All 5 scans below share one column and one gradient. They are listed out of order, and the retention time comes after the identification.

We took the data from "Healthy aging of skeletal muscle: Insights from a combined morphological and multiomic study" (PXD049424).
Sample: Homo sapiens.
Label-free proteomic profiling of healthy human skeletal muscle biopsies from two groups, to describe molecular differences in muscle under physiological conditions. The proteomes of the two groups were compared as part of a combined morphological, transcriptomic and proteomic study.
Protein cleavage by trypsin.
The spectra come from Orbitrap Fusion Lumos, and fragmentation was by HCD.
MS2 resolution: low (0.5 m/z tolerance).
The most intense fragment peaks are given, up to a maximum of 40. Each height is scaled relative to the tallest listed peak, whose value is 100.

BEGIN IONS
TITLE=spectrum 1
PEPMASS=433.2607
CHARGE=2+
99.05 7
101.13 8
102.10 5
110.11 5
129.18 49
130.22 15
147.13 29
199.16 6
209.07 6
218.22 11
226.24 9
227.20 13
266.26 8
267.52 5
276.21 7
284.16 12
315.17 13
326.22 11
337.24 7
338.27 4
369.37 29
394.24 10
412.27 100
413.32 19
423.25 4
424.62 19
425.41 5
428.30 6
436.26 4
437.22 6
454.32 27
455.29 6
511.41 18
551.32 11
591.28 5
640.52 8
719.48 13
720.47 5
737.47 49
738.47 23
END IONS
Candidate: KPEVPPAK
Posterior probability: 99%
Competing matches: none
Fragment ions:
147.13 → y1 +K
218.22 → y2 +A
315.17 → y3 +P
412.27 → y4 +P
511.41 → y5 +V
640.52 → y6 +E
737.47 → y7 +P
369.37 → y7++
226.24 → b2 +KP
454.32 → b4 +EV
551.32 → b5 +P
276.21 → b5++
719.48 → b7 +PA
129.18 → y1-H2O
394.24 → y4-H2O
209.07 → b2-NH3
337.24 → b3-H2O
436.26 → b4-H2O
437.22 → b4-NH3
101.13 → a1
424.62 → precursor-H2O++
413.32 → y4 isotope
455.29 → b4 isotope
738.47 → y7 isotope
Elution time: 3.6 minutes

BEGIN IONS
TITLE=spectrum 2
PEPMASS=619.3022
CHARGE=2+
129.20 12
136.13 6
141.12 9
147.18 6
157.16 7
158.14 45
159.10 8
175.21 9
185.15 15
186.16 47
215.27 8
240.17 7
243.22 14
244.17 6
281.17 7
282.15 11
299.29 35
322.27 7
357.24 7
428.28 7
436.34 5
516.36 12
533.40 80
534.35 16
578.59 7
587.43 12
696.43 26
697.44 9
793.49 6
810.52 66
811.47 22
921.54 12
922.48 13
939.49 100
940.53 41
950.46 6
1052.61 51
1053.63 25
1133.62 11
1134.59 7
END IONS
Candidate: NALENYPNFR
Posterior probability: 99%
Competing matches: none
Fragment ions:
175.21 → y1 +R
322.27 → y2 +F
436.34 → y3 +N
533.40 → y4 +P
696.43 → y5 +Y
810.52 → y6 +N
939.49 → y7 +E
1052.61 → y8 +L
186.16 → b2 +NA
299.29 → b3 +L
428.28 → b4 +E
157.16 → y1-H2O
516.36 → y4-NH3
793.49 → y6-NH3
921.54 → y7-H2O
922.48 → y7-NH3
281.17 → b3-H2O
282.15 → b3-NH3
158.14 → a2
136.13 → Y immonium
534.35 → y4 isotope
697.44 → y5 isotope
811.47 → y6 isotope
940.53 → y7 isotope
1053.63 → y8 isotope
Elution time: 36.7 minutes

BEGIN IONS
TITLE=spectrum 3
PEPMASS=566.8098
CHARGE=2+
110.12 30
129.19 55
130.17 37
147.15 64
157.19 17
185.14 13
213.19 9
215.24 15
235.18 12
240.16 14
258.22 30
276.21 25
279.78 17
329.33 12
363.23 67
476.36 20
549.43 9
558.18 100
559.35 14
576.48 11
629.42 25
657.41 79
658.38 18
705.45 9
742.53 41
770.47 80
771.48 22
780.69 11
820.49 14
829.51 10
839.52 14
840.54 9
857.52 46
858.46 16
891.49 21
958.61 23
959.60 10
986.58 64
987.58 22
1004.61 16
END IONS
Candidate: RSWQVISEK
Posterior probability: 99%
Competing matches: none
Fragment ions:
147.15 → y1 +K
276.21 → y2 +E
363.23 → y3 +S
476.36 → y4 +I
657.41 → b5
329.33 → b5++
770.47 → b6 +I
857.52 → b7 +S
986.58 → b8 +E
258.22 → y2-H2O
839.52 → b7-H2O
129.19 → a1
629.42 → a5
829.51 → a7
958.61 → a8 or y8-H2O
558.18 → precursor-H2O++
658.38 → b5 isotope
771.48 → b6 isotope
840.54 → b7-H2O isotope
858.46 → b7 isotope
987.58 → b8 isotope
Elution time: 17.3 minutes

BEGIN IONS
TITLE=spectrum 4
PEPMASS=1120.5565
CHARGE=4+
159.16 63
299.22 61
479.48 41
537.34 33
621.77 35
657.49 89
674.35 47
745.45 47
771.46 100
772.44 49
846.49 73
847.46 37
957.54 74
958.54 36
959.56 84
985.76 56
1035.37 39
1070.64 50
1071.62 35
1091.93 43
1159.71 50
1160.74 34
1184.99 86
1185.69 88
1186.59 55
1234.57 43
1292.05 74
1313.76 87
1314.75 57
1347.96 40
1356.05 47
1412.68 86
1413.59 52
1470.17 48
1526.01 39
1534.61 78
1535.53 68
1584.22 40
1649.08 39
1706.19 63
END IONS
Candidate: RAAPFNNWLDGAVEDLQDVWLVHSVEETQSLLTAHDQFK
Posterior probability: 99%
Competing matches: none
Fragment ions:
537.34 → y4
674.35 → y5 +H
745.45 → y6 +A
846.49 → y7 +T
959.56 → y8 +L
1159.71 → y10 +SL
985.76 → y17++
1091.93 → y19++ +LV
1184.99 → y20++ +W
1234.57 → y21++ +V
1292.05 → y22++ +D
1356.05 → y23++ +Q
1470.17 → y25++ +DL
1534.61 → y26++ +E
1584.22 → y27++ +V
299.22 → b3 +RAA
771.46 → b7
957.54 → b8 +W
479.48 → b8++
1070.64 → b9 +L
1185.69 → b10 +D
1313.76 → b12 +GA
657.49 → b6 or b12++
1412.68 → y24++ or b13
159.16 → W immonium
772.44 → b7 isotope
847.46 → y7 isotope
958.54 → b8 isotope
1071.62 → b9 isotope
1160.74 → y10 isotope
1186.59 → b10 isotope
1314.75 → b12 isotope
Elution time: 104.6 minutes

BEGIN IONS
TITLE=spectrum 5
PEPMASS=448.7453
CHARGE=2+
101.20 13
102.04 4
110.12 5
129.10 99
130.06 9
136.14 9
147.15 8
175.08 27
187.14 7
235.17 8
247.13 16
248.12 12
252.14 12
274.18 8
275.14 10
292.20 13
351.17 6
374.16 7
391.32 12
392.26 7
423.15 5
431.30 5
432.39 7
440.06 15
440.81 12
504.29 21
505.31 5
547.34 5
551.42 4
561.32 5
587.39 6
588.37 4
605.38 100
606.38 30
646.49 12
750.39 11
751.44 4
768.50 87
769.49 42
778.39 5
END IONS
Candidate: KYTLTDR
Posterior probability: 99%
Competing matches: none
Fragment ions:
175.08 → y1 +R
391.32 → y3 +TD
504.29 → y4 +L
605.38 → y5 +T
768.50 → y6 +Y
292.20 → b2 +KY
374.16 → y3-NH3
587.39 → y5-H2O
750.39 → y6-H2O
274.18 → b2-H2O
275.14 → b2-NH3
101.20 → a1
440.06 → precursor-H2O++
136.14 → Y immonium
505.31 → y4 isotope
606.38 → y5 isotope
769.49 → y6 isotope
Elution time: 6.0 minutes